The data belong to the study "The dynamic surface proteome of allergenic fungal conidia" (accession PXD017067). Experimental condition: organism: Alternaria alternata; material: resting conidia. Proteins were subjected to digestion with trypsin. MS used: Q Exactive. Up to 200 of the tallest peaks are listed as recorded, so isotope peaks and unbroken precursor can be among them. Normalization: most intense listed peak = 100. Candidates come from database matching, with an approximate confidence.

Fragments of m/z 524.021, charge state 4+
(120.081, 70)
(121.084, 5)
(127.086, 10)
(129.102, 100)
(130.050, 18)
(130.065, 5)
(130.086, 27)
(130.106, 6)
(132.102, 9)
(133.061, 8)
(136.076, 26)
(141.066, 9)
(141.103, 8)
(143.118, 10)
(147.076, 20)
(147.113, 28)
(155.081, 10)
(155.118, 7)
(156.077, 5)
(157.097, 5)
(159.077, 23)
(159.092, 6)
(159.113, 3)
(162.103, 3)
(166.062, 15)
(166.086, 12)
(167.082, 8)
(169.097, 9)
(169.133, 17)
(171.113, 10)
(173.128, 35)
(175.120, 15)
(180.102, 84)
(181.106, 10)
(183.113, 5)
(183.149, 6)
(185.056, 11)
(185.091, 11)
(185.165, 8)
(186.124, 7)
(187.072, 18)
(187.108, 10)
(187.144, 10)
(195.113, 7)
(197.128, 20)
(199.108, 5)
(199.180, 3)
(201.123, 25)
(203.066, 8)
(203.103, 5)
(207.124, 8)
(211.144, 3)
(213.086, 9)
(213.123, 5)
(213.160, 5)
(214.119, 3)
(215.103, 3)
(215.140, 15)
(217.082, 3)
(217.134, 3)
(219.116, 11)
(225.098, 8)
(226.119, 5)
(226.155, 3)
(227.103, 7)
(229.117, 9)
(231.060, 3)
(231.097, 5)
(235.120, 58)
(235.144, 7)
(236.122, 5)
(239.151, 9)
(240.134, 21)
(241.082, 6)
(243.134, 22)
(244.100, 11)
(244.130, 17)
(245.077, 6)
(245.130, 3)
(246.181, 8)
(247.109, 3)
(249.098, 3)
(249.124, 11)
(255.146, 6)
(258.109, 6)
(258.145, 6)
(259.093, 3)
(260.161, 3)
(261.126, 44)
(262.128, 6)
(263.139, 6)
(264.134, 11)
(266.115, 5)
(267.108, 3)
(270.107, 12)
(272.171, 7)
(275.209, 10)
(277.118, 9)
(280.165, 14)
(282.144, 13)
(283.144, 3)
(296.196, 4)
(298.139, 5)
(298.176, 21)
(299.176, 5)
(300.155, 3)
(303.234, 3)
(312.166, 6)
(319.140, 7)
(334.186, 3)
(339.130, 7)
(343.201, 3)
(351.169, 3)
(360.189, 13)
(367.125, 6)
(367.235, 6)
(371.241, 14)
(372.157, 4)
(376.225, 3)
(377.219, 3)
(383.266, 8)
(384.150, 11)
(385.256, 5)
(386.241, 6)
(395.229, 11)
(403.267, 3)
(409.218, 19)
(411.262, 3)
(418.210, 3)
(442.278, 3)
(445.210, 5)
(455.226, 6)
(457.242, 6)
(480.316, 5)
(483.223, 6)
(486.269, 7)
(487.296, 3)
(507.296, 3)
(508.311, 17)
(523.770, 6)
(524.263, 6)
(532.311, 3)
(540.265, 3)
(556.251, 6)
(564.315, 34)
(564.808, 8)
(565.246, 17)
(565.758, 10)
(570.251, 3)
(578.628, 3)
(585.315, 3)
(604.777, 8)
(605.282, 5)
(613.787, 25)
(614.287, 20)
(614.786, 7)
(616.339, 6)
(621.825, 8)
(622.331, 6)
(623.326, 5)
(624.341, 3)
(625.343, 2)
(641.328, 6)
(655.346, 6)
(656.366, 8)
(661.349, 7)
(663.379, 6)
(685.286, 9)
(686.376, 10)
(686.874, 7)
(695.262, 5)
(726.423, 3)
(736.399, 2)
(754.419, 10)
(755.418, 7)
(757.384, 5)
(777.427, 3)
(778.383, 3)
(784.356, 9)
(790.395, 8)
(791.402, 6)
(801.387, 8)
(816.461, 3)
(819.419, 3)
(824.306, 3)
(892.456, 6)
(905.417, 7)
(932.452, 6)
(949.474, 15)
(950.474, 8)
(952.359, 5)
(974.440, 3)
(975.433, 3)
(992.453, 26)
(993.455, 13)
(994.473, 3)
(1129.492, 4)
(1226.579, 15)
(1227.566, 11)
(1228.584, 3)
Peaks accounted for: 147.11: y(1); 275.21: y(2); 403.27: y(3); 532.31: y(4); 661.35: y(5); 790.40: y(6); 264.13: y(6)^3; 905.42: y(7); 992.45: y(8); 1129.49: y(9); 1226.58: y(10); 613.79: y(10)^2; 578.63: y(15)^3; 261.13: b(2); 360.19: b(3); 457.24: b(4); 641.33: b(6); 754.42: b(7); 129.10: y(1)-H2O; 130.09: y(1)-NH3; 385.26: y(3)-H2O; 386.24: y(3)-NH3; 258.15: y(4)-NH3^2; 974.44: y(8)-H2O; 975.43: y(8)-NH3; 556.25: y(9)-H2O^2; 604.78: y(10)-H2O^2; 197.13: b(2)-CH4SO; 296.20: b(3)-CH4SO; 623.33: b(6)-H2O; 736.40: b(7)-H2O; 726.42: a(7); 262.13: b(2) M+1; 605.28: y(10)-H2O^2 M+1; 614.29: y(10)^2 M+1; 614.79: y(10)^2 M+2; 755.42: b(7) M+1; 791.40: y(6) M+1; 993.46: y(8) M+1
First choice: LM[+15.9949]VPPSLIPHSDEEEQKK
Assignment confidence: very strong, 99%
Elemental formula: C91H149N23O31S
Calculated monoisotopic mass: 2092.0511 Da
Explained intensity: 25%
Bond coverage: 15 of 17
Observed mass: 2092.055 Da